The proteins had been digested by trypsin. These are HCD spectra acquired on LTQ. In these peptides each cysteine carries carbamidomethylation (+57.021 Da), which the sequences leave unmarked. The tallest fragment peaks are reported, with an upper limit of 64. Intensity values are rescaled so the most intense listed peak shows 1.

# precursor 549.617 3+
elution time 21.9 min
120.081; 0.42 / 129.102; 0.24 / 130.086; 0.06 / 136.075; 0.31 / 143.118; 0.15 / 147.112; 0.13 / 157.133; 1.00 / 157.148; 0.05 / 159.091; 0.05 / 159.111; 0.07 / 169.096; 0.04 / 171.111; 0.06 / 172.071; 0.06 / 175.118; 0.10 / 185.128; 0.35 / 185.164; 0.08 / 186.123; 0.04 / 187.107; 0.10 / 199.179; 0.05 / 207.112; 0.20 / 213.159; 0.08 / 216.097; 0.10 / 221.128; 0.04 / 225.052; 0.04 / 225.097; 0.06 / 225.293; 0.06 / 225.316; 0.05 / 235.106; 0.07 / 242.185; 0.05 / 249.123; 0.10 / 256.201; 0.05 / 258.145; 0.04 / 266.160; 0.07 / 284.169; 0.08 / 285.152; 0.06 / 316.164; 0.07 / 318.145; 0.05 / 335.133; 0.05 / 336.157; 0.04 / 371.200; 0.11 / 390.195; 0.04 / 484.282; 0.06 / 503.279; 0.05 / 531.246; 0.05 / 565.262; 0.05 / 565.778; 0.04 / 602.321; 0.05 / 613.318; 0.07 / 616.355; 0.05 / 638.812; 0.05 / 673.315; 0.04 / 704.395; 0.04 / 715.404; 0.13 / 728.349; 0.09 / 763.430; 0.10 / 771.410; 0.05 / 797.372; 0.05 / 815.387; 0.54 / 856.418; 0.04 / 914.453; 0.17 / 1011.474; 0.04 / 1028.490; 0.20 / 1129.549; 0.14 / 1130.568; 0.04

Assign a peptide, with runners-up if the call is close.
AIVSFTNVSDELSHK 99%

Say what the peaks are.
147.112 (y1) | 284.169 (y2) | 371.200 (y3) | 484.282 (y4) | 613.318 (y5) | 728.349 (y6) | 815.387 (y7) | 914.453 (y8) | 1028.490 (y9) | 1129.549 (y10) | 638.812 (y11++) | 185.128 (b2) | 129.102 (y1-H2O) | 130.086 (y1-NH3) | 266.160 (y2-H2O) | 797.372 (y7-H2O) | 1011.474 (y9-NH3) | 673.315 (y12-H2O++) | 157.133 (a2) | 256.201 (a3) | 159.111 (int VS-CO) | 169.096 (int VS-H2O) | 185.164 (int IV-CO) | 187.107 (int VS) | 207.112 (int SF-CO) | 213.159 (int IV) | 216.097 (int TN) | 221.128 (int FT-CO) | 225.097 (int SH) | 235.106 (int SF) | 249.123 (int FT) | 120.081 (imm(F))

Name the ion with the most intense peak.
It is a2 at m/z 157.133: the first 2 residues (AI), charge 1+, minus CO.

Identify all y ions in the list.
y1, y2, y3, y4, y5, y6, y7, y8, y9, y10 and y11.

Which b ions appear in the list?
b2.

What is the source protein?
Long chain acyl-CoA synthetase 1 (LACS1, O22898), residues 175 to 189 (shared; other genes: 4).